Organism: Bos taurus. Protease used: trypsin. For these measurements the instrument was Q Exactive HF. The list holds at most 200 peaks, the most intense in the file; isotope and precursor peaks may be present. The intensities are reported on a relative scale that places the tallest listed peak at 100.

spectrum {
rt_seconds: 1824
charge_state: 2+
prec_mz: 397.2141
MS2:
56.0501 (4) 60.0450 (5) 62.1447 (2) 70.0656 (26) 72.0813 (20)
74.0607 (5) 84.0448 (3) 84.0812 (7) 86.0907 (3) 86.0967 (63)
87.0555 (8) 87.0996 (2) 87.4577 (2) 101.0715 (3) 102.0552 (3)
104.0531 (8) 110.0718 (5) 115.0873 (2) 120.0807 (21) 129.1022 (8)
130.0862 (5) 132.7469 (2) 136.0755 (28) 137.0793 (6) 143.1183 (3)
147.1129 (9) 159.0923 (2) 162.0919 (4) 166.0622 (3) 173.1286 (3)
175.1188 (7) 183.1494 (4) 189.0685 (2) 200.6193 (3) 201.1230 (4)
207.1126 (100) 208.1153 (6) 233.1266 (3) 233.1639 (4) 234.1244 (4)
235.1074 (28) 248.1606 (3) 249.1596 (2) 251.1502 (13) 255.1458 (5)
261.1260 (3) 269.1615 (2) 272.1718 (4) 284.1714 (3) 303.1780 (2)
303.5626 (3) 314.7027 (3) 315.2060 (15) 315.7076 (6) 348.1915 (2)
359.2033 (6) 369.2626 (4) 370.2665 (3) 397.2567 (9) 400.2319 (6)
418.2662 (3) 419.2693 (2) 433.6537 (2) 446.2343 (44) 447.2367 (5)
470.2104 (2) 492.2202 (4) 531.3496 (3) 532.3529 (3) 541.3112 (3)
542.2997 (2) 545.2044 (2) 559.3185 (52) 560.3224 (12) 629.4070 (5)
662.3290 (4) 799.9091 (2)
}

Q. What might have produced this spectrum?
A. SFLSSPR
ID confidence: 0.95

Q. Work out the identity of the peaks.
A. [(60.0450, "a1"), (70.0656, "Imm-P"), (86.0967, "Imm-L/I"), (87.0996, "Imm-L/I 13C"), (120.0807, "Imm-F"), (173.1286, "int. LS-CO"), (175.1188, "y1"), (201.1230, "int. LS"), (207.1126, "a2"), (208.1153, "a2 13C"), (235.1074, "b2"), (255.1458, "y2-NH3"), (272.1718, "y2"), (348.1915, "b3"), (359.2033, "y3"), (446.2343, "y4"), (447.2367, "y4 13C"), (541.3112, "y5-H2O"), (559.3185, "y5"), (560.3224, "y5 13C")]

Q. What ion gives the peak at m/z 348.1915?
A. That's b3 at m/z 348.1915, in other words the first 3 residues (SFL), charge 1+.

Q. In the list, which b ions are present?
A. b2 and b3.

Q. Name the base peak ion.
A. m/z 207.1126 is identified as a2, representing the first 2 residues (SF), charge 1+, minus CO.